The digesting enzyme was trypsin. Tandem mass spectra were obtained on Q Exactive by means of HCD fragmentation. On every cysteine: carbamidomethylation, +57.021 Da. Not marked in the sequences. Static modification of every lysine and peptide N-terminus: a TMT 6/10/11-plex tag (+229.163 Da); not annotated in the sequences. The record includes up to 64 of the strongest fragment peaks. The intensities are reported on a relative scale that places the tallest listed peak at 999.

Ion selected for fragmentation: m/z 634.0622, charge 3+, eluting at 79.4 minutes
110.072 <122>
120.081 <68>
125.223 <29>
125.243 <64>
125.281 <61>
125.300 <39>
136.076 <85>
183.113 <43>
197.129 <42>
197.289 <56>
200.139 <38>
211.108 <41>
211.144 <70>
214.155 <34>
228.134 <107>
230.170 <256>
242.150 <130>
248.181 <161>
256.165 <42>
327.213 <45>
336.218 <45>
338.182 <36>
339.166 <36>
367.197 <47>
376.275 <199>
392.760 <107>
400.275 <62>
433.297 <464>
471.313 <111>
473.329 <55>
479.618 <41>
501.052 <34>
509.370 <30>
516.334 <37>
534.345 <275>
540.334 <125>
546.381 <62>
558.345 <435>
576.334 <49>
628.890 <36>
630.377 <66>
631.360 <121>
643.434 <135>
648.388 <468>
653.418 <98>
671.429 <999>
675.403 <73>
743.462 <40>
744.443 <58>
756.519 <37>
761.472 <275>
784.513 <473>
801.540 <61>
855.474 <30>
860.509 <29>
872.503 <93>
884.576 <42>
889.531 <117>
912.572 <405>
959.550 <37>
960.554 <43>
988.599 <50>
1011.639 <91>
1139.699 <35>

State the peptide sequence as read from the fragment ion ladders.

Precursor m/z = 634.0622, charge = 3+, neutral mass = 1899.165 Da.

y ions read from the C-terminal end; the starting point is water plus a proton (19.018):
y1 376.275: +357.257 = K(+229.16)
y2 433.297: +57.022 = G
y3 534.345: +101.048 = T
y4 648.388: +114.043 = N
y5 761.472: +113.084 = L/I
y6 889.531: +128.059 = Q
y7 988.599: +99.068 = V
Spacing between the final y ion and MH+: 911.57 = a stretch that the mass alone does not identify

b series, reading in from the N-terminus, initial value a proton (1.007):
b2 400.275: +399.268 = maybe A + V, or G + L/I, after taking off the terminal +229.16; order not shown
b3 471.313: +71.038 = A
b4 558.345: +87.032 = S
b5 671.429: +113.084 = L/I
b6 784.513: +113.084 = L/I
b7 912.572: +128.059 = Q
b8 1011.639: +99.067 = V
b9 1139.699: +128.060 = Q

These steps get as far as {399.268}ASLLQVQLNTGK, leaving the gaps open. L = Leu or Ile.

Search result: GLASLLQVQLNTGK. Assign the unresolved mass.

[TMT6plex]-GL weighs 399.268, for the gap of 399.268.
The whole peptide comes to 1899.156 Da, against 1899.165 measured.

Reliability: secure
What each peak is:
200.139,internal QV-CO
214.155,internal LQ-CO
228.134,internal QV
230.170,tag ion
242.150,internal LQ
376.275,y1
400.275,b2
433.297,y2
471.313,b3
516.334,y3-H2O
534.345,y3
540.334,b4-H2O
558.345,b4
630.377,y4-H2O
631.360,y4-NH3
643.434,a5
648.388,y4
653.418,b5-H2O
671.429,b5
743.462,y5-H2O
744.443,y5-NH3
756.519,a6
761.472,y5
784.513,b6
872.503,y6-NH3
884.576,a7
889.531,y6
912.572,b7
988.599,y7
1011.639,b8
1139.699,b9